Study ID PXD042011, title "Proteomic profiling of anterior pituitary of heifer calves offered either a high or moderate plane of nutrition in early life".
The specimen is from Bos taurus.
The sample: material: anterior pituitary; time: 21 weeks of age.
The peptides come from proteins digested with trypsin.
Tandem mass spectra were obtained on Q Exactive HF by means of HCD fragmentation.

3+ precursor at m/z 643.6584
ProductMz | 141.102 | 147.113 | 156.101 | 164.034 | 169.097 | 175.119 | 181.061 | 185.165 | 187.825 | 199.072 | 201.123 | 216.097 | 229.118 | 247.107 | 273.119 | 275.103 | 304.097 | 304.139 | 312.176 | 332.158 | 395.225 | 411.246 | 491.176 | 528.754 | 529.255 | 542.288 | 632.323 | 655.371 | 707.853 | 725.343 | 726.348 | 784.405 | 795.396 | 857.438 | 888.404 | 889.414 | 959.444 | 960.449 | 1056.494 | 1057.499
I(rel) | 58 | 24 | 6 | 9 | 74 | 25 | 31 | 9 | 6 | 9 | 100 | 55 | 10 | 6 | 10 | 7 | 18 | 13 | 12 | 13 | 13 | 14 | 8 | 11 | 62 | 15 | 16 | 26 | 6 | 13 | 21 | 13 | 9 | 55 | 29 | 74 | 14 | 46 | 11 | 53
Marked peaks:
175.119: y1 +R
312.176: y2 +H
411.246: y3 +V
542.288: y4 +M
655.371: y5 +L
784.405: y6 +E
857.438: y16²⁺
216.097: b2 +SQ
273.119: b3 +G
199.072: b2-NH3
Putative peptide: SQGGSSLRDGSLELMVHR
Est. probability: 99%
Modified residues: none
Monoisotopic mass: 1927.9534 Da
Backbone bonds with an ion: 8 of 17
From protein: Lysosomal alpha-mannosidase (MAN2B1, Q29451)
Taxon: Bos taurus
Neutral mass: 1927.953 Da
Order taken from the database: S1-Q2, G4-L12